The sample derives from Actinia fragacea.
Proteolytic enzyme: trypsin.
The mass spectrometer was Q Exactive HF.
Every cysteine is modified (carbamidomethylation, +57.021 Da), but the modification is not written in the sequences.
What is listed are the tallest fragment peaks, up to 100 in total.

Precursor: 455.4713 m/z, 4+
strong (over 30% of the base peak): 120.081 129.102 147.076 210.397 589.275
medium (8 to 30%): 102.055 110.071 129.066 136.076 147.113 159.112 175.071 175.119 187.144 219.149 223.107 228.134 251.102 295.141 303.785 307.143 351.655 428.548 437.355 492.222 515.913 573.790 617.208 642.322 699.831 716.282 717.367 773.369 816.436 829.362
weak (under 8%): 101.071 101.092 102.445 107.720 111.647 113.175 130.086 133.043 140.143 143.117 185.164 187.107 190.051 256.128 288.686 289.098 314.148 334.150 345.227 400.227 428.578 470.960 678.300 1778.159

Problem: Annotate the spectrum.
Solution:
101.071,immonium Q
110.071,immonium H
120.081,immonium F
129.102,y1-H2O
130.086,y1-NH3
133.043,immonium C(cam)
147.076,a2
147.113,y1
159.112,internal-SV-CO
175.071,b2
187.107,internal-SV
256.128,b3-H2O
289.098,internal-QC
295.141,y5²⁺
307.143,y2
428.548,y11³⁺
492.222,y4
515.913,y13³⁺
573.790,y10²⁺
589.275,y5
642.322,y11²⁺
699.831,y12²⁺
717.367,y6
773.369,y13²⁺
816.436,y7

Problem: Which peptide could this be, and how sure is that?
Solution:
  SSVFDHGCIVKPGQCK (0.99)

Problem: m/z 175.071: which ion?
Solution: It is b2 at m/z 175.071: the first 2 residues (SS), charge 1+.

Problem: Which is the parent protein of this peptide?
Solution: Uncharacterized protein LOC116290938 (LOC116290938, A0A6P8HMQ5, Actinia tenebrosa), residues 34 to 49; it is shared, with other genes numbering 1.

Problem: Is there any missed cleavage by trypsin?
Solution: No missed cleavages.

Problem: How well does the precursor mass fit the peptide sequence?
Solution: m/z (calc) = 455.4711; error = +0.4 ppm.